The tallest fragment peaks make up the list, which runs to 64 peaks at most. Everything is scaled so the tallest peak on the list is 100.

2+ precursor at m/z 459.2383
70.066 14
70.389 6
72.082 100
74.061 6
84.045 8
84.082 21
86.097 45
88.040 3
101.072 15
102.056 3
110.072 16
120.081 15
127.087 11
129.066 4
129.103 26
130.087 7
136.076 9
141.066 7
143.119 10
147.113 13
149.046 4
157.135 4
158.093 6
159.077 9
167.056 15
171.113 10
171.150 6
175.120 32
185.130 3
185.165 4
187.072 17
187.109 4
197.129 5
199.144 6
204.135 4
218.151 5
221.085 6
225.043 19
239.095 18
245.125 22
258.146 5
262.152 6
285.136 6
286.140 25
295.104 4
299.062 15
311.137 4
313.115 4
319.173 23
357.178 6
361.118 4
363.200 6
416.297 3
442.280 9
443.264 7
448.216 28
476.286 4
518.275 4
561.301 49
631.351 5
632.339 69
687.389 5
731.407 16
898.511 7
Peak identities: 72.082 V immonium; 632.339 y6; 561.301 y5; 86.097 L/I immonium; 175.120 y1; 448.216 y4; 286.140 b3; 319.173 y3; 245.125 y2-NH3; 187.072 b2; 731.407 y7; 143.119 int(VA-CO); 171.113 int(VA); 159.077 a2; 84.045 E-H2O immonium; 158.093 y1-NH3; 357.178 b4; 262.152 y2; 258.146 a3; 157.135 int(AL-CO); 102.056 E immonium; 88.040 D immonium; 185.130 int(AL)
Top candidate: ADVALEGSR
Confidence: 99%
Calculated mass: 916.4614 Da
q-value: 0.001
From protein: Beta-galactosidase (lacZ, A0A7H8UJY5)
Protein's organism: Enterobacter cloacae
Precursor neutral mass: 916.462 Da

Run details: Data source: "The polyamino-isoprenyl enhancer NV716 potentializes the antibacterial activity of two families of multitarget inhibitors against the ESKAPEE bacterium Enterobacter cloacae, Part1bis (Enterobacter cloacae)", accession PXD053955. Sample origin: Enterobacter cloacae. Sample conditions: strain: ATCC 23355; material: cell lysate; extract: streptavidin enrichment of click-labelled proteins. Peptides were produced with trypsin as the protease. Note that the instrument was Q Exactive Plus. Fragment peaks have been charge-reduced to 1+ wherever their charge could be determined.